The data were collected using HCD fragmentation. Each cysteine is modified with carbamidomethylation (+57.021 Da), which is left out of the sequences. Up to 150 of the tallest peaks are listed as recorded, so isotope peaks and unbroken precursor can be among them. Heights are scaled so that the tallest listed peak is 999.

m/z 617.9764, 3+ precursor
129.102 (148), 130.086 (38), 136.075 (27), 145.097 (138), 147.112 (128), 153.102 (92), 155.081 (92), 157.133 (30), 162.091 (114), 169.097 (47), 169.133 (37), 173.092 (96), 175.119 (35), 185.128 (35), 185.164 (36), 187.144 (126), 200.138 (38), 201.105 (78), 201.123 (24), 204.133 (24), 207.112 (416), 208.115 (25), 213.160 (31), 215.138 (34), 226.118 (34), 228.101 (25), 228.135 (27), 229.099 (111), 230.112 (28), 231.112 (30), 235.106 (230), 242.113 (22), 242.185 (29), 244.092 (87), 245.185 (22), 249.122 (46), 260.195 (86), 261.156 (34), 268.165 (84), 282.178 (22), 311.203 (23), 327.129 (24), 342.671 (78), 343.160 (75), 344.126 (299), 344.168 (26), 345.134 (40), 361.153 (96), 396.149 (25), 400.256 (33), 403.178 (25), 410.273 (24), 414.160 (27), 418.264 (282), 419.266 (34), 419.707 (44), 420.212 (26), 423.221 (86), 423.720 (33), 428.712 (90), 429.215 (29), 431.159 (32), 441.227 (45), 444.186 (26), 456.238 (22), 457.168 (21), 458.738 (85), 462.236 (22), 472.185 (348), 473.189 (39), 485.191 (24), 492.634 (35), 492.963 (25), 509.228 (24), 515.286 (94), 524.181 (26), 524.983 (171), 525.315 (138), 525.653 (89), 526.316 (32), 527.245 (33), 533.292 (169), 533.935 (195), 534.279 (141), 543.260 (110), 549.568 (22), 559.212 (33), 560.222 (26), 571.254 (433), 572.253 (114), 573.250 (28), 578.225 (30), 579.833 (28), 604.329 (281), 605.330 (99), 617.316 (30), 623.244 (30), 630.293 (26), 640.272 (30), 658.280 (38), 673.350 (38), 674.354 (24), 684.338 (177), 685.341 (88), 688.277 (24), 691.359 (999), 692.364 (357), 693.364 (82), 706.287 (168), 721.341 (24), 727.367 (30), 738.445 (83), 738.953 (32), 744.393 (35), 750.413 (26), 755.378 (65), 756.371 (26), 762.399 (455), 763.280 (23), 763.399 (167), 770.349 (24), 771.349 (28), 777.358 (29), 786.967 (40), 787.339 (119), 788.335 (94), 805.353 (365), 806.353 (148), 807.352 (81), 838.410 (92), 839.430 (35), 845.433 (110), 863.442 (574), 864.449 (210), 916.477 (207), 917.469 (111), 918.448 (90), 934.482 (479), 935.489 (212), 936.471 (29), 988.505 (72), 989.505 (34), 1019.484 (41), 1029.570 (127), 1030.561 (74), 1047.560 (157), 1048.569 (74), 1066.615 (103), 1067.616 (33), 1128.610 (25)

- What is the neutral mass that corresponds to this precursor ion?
  Applying (m/z − 1.00728) × 3 yields 1850.907 Da.

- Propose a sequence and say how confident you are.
  FSPMDQVLATASADGTIK
Confidence: 0.99

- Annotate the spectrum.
  - 129.102: y1-H2O
- 130.086: y1-NH3
- 145.097: AT-CO internal
- 147.112: y1
- 155.081: AT-H2O internal
- 157.133: LA-CO internal
- 173.092: AT internal
- 185.128: LA internal
- 185.164: VL-CO internal
- 187.144: TI-CO internal
- 200.138: QV-CO internal
- 201.105: PM-CO internal
- 201.123: y4-NH3 2+
- 207.112: a2
- 208.115: a2 isotope
- 213.160: VL internal
- 215.138: TI internal
- 228.135: QV internal
- 229.099: PM internal
- 230.112: ASA internal
- 235.106: b2
- 242.185: y2-H2O
- 244.092: DQ internal
- 260.195: y2
- 343.160: DQV internal
- 344.126: PMD internal
- 400.256: y4-H2O
- 418.264: y4
- 419.266: y4 isotope
- 423.221: y9-H2O 2+
- 423.720: y9-H2O 2+ isotope
- 431.159: SPMD internal
- 458.738: y10-H2O 2+
- 472.185: PMDQ internal
- 473.189: PMDQ internal isotope
- 515.286: y5-H2O
- 533.292: y5
- 571.254: PMDQV internal
- 572.253: PMDQV internal isotope
- 578.225: b5
- 604.329: y6
- 605.330: y6 isotope
- 673.350: y7-H2O
- 674.354: y7-H2O isotope
- 684.338: PMDQVL internal
- 685.341: PMDQVL internal isotope
- 688.277: b6-H2O
- 691.359: y7
- 692.364: y7 isotope
- 693.364: y7 2nd isotope
- 706.287: b6
- 744.393: y8-H2O
- 762.399: y8
- 763.399: y8 isotope
- 777.358: a7
- 787.339: b7-H2O
- 805.353: b7
- 806.353: b7 isotope
- 807.352: b7 2nd isotope
- 845.433: y9-H2O
- 863.442: y9
- 864.449: y9 isotope
- 916.477: y10-H2O
- 934.482: y10
- 935.489: y10 isotope
- 1047.560: y11
- 1048.569: y11 isotope
- 1128.610: y12-H2O

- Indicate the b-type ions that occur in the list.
  b2, b5, b6 and b7.

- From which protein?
  Transducin beta-like protein 3 (TBL3, Q12788), residues 529 to 546.

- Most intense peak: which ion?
  mz=691.359; ion=y7; description=the last 7 residues (SADGTIK), charge 1+

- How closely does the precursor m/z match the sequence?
  Theoretical m/z 617.9767; mass error -0.6 ppm.